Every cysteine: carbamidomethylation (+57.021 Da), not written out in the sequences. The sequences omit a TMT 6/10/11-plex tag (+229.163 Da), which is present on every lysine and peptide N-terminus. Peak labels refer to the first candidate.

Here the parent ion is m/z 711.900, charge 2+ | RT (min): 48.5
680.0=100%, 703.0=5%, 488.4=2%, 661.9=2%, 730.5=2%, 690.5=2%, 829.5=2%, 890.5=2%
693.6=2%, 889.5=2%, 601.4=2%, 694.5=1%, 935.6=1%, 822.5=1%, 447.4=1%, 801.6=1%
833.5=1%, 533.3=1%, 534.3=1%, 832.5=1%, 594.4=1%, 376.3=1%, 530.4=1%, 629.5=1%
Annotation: 594.4 y3; 488.4 b2; 730.5 b4; 829.5 b5; 703.0 precursor-18^2
Putative peptide: EEIEVM[+15.9949]AK
Confidence in the match: 90%
Not ruled out: none in contention
Modified residues: oxidation on M6
Chemical formula: C56[13C]8H109N11[15N]2O20S
Source protein: CAAX prenyl protease 1 homolog (ZMPSTE24, O75844)
Protein positions: 236-243
Taxon: Homo sapiens
Order not fixed by the main ion series: E1-E2, I3-E4, M6-K8

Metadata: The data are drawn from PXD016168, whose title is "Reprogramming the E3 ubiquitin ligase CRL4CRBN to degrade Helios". The analysed material came from Homo sapiens. The sample: run type: fraction series; strain: Jurkat; material: cells; health: T-cell acute lymphoblastic leukemia cell line; time: 4 hours; tmt channels: vehicle (DMSO) x3, ALV1 1 µM, ALV2 1 µM; fraction: 12. The peptides result from digestion with trypsin. Mass spectrometer: Orbitrap Fusion Lumos. Fragmentation method: CID. Expect fragment mass errors of up to 0.5 m/z.